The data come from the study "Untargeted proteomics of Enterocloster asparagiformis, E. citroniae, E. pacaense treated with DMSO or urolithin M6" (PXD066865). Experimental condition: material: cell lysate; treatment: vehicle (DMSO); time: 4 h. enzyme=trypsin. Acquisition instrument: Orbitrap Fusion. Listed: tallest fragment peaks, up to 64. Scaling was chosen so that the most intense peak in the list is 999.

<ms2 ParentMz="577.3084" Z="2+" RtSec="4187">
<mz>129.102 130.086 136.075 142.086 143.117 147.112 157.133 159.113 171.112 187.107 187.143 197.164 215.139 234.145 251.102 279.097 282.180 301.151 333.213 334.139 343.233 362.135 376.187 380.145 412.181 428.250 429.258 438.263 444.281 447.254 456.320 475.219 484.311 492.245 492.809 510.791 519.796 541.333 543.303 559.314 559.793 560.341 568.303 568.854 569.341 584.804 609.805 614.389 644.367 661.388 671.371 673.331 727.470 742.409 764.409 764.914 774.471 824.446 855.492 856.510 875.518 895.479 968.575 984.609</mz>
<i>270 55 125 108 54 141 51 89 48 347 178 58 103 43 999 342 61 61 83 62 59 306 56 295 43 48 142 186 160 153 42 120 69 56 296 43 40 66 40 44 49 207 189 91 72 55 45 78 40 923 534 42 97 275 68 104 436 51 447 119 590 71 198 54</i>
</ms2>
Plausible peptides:
1. DYTITLNK(+58.01)K (prob. 75%)
Fragment assignments: 129.102 y1-H2O, 130.086 y1-NH3, 136.075 imm(Y), 147.112 y1, 187.143 int. TI-CO, 215.139 int. TI, 251.102 a2, 279.097 b2, 301.151 int. NK(+58.01), 333.213 y2, 362.135 b3-H2O, 380.145 b3, 429.258 y7-H2O²⁺, 438.263 y7²⁺, 447.254 y3, 475.219 b4-H2O, 510.791 y8-H2O²⁺, 519.796 y8²⁺, 560.341 y4, 568.303 prec-H2O²⁺, 644.367 y5-NH3, 661.388 y5, 774.471 y6, 875.518 y7